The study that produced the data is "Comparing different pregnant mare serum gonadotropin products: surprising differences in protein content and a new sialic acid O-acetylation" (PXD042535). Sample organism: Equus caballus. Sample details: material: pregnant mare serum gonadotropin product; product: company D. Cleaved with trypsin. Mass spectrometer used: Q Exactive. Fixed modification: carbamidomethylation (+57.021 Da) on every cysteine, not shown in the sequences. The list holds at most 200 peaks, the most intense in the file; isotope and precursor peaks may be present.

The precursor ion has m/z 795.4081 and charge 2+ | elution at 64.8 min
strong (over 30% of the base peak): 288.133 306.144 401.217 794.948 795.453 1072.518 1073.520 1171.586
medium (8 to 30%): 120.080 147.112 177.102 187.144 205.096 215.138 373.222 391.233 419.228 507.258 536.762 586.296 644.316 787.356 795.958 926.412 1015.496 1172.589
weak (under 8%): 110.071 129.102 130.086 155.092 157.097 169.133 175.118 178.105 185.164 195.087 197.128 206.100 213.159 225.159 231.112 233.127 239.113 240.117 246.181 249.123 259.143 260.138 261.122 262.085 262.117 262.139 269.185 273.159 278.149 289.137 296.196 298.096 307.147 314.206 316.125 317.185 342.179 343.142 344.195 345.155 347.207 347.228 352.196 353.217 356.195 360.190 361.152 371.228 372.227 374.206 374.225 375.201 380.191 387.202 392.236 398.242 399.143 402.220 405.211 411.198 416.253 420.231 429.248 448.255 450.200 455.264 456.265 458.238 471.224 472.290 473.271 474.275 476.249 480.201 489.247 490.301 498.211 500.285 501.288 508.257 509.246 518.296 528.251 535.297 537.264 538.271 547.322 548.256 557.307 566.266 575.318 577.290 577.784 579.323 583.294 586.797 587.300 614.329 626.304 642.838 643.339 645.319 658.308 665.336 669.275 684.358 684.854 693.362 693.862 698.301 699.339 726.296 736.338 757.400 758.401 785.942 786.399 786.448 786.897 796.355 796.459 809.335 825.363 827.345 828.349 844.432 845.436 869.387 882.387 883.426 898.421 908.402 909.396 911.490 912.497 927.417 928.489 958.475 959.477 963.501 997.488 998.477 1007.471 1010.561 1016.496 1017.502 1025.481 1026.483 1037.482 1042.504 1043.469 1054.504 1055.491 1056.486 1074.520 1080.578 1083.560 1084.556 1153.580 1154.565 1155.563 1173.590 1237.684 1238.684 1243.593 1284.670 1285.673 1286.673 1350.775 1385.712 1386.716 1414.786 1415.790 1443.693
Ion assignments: y1 +K = 147.112, y2 +V = 246.181, y3 +T = 347.228, y4 +C = 507.258, y5 +H = 644.316, y6 +I = 757.400, y7 +S = 844.432, y8 +N = 958.475, y9 +G = 1015.496, y10 +G = 1072.518, y10(2+) = 536.762, y11 +V = 1171.586, y11(2+) = 586.296, y12 +L = 1284.670, y12(2+) = 642.838, y13 +T = 1385.712, y13(2+) = 693.362, b2 +GF = 205.096, b3 +T = 306.144, b4 +L = 419.228, b5 +V = 518.296, b6 +G = 575.318, b11 = 1083.560, b12 +C = 1243.593, b14 +TV = 1443.693, y1-18 = 129.102, y1-17 = 130.086, y4-18 = 489.247, y5-18 = 626.304, y8-17(2+) = 471.224, y9-18 = 997.488, y9-17 = 998.477, y10-18 = 1054.504, y10-17 = 1055.491, y10-17(2+) = 528.251, y11-18 = 1153.580, y11-17 = 1154.565, y11-18(2+) = 577.290, y11-17(2+) = 577.784, y13-18(2+) = 684.358, b3-18 = 288.133, b4-18 = 401.217, b5-18 = 500.285, b6-18 = 557.307, b7-18 = 614.329, b10-18 = 928.489, a2 = 177.102, a3 = 278.149, a4 = 391.233, a5 = 490.301, a6 = 547.322, prec-18(2+) = 786.399, int VG = 157.097, int LV-28 = 185.164, int TL-28 = 187.144, int TL-18 = 197.128, int LV = 213.159, int TL = 215.138, int FT-18 = 231.112, int FT = 249.123, int CT = 262.085, int TLV-18 = 296.196, int HC = 298.096, int TLV = 314.206, int GGNS = 316.125, int CTV-18 = 343.142, int CTV = 361.152, int TLVG = 371.228, int HCT = 399.143, int SIHC = 498.211, Imm-H = 110.071, Imm-F = 120.080, a2 iso1 = 178.105, b2 iso1 = 206.100, b3-18 iso1 = 289.137, b3 iso1 = 307.147, a4 iso1 = 392.236, b4-18 iso1 = 402.220, b4 iso1 = 420.231, b5-18 iso1 = 501.288, y4 iso1 = 508.257, y10(2+) iso1 = 537.264, y11(2+) iso1 = 586.797, y11(2+) iso2 = 587.300, y12(2+) iso1 = 643.339, y5 iso1 = 645.319, y13-18(2+) iso1 = 684.854, y13(2+) iso1 = 693.862, y6 iso1 = 758.401, prec-18(2+) iso1 = 786.897, y7 iso1 = 845.436, y8 iso1 = 959.477, y9 iso1 = 1016.496, y9 iso2 = 1017.502, y10-17 iso1 = 1056.486, y10 iso1 = 1073.520, y10 iso2 = 1074.520, b11 iso1 = 1084.556, y11-17 iso1 = 1155.563, y11 iso1 = 1172.589, y11 iso2 = 1173.590, y12 iso1 = 1285.673, y12 iso2 = 1286.673, y13 iso1 = 1386.716
First choice: GFTLVGGNSIHCTVK
Conf.: 99%
Modifications: only the fixed ones | Chemical formula: C69H112N20O21S | Monoisotopic mass: 1588.8032 Da | Mass error: -1.0 ppm | Cleavages seen: 13 of 14 | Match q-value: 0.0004 | Measured neutral mass: 1588.802 Da | Order taken from the database: G1-F2